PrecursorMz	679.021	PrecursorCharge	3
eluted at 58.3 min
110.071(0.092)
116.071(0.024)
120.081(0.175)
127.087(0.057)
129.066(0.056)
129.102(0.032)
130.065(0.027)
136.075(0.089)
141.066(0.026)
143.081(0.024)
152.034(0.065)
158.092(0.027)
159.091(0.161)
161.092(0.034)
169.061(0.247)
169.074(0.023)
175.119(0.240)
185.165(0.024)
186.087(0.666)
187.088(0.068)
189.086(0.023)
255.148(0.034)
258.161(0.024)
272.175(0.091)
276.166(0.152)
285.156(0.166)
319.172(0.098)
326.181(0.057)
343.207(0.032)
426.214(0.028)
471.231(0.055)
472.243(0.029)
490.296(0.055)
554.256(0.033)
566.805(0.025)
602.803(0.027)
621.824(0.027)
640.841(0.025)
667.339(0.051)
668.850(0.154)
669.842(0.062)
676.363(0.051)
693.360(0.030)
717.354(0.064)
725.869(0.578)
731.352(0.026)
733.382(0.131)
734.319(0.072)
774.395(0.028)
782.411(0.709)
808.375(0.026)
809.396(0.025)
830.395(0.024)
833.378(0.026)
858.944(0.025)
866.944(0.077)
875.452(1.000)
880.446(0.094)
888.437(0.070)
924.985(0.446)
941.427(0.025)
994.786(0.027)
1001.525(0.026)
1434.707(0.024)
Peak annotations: {"y1 +R": 175.119, "y3 +PA": 343.207, "y9++": 566.805, "y11++ +GF": 668.850, "y12++ +N": 725.869, "y13++ +I": 782.411, "y14++ +W": 875.452, "y15++ +V": 924.985, "b2 +GQ": 186.087, "b3 +V": 285.156, "b4 +W": 471.231, "y3-NH3": 326.181, "y8-NH3": 1001.525, "y12-NH3++": 717.354, "y14-NH3++": 866.944, "b2-NH3": 169.061, "a2": 158.092, "F immonium": 120.081, "Y immonium": 136.075, "W immonium": 159.091, "b2 13C": 187.088}
Likeliest peptide: GQVWINGFNLGRYWPAR selected as M+1 (prob. 90%)
PTMs: none; Formula: C96H136N28O22; Calculated monoisotopic mass: 2033.0384 Da; Matched intensity: 72%; Cleavages seen: 8 of 16; From protein: Beta-galactosidase (GLB1, P16278); Neutral mass: 2034.041 Da (M+1 peak); Stretches of unproven order: G1-Q2, G7-F8, N9-W14, P15-A16

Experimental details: Sample source (organism): Homo sapiens. The digest was prepared with trypsin. The technique used to fragment the peptides was HCD.